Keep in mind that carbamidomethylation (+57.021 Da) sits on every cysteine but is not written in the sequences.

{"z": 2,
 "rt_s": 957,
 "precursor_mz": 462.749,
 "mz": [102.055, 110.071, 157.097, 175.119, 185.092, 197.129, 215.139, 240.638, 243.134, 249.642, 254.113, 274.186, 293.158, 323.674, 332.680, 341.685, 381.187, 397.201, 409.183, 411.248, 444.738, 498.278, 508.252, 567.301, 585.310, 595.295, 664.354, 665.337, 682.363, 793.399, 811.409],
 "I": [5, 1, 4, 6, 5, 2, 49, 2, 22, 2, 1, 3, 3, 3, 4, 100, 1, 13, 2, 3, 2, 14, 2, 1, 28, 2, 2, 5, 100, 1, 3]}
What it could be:
1) LEPSSHVR (confidence 0.99)
Chemical formula: C39H65N13O13
Monoisotopic mass: 923.4825 Da
Cleavages seen: 7 of 7
Source protein: Vitellogenin domain-containing protein (RvY_01091-1, A0A1D1UL60)
Protein positions: 271-278
Protein's organism: Ramazzottius varieornatus
Residues whose order the peaks leave open: none
Fragment ions:
175.119 → y1
274.186 → y2
411.248 → y3
498.278 → y4
249.642 → y4++
585.310 → y5
293.158 → y5++
682.363 → y6
341.685 → y6++
811.409 → y7
243.134 → b2
240.638 → y4-H2O++
567.301 → y5-H2O
664.354 → y6-H2O
665.337 → y6-NH3
332.680 → y6-H2O++
793.399 → y7-H2O
397.201 → y7-H2O++
215.139 → a2
157.097 → int(PS-CO)
185.092 → int(PS)
409.183 → int(PSSH)
508.252 → int(PSSHV)
102.055 → imm(E)
110.071 → imm(H)

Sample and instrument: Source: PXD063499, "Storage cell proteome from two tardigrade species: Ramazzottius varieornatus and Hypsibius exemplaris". The study's record names Ramazzottius varieornatus and Hypsibius exemplaris. Sample conditions: material: storage cells; treatment: starved 48 h. Cleaved with trypsin. MS/MS on Orbitrap Exploris 480, fragmentation by HCD.